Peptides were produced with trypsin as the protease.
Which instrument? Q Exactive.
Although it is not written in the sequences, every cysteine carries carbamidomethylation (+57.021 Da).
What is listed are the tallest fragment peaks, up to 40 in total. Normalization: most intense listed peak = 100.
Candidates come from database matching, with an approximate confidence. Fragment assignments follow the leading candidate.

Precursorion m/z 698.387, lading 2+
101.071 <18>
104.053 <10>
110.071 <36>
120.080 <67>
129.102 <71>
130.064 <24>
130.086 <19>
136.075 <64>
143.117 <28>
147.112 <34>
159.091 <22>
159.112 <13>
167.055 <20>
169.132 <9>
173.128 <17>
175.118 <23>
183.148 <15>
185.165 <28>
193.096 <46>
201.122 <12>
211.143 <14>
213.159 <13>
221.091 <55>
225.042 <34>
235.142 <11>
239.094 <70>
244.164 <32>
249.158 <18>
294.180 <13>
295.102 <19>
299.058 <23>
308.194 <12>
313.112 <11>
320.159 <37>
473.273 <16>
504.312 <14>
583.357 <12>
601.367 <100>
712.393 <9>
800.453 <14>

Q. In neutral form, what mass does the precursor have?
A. The m/z less the proton mass (1.00728), all multiplied by 2, is 1394.759 Da.

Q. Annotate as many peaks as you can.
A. y5+ at 601.37; y1-H2O+ at 129.10; F immonium at 120.08; Y immonium at 136.08; b2+ at 221.09; a2+ at 193.10; b3+ at 320.16; y1+ at 147.11; y1-NH3+ at 130.09; Q immonium at 101.07; int PL-CO at 183.15; y4+ at 504.31; y7+ at 800.45; int PL at 211.14; y2+ at 294.18; int PPL at 308.19; y6-NH3+ at 712.39

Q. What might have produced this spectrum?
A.
1) GYVYIAQPPLFK (99%)

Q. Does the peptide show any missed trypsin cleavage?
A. None were missed.

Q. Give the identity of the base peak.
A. Ion: y5+. m/z: 601.367. Corresponds to the last 5 residues (PPLFK), charge 1+.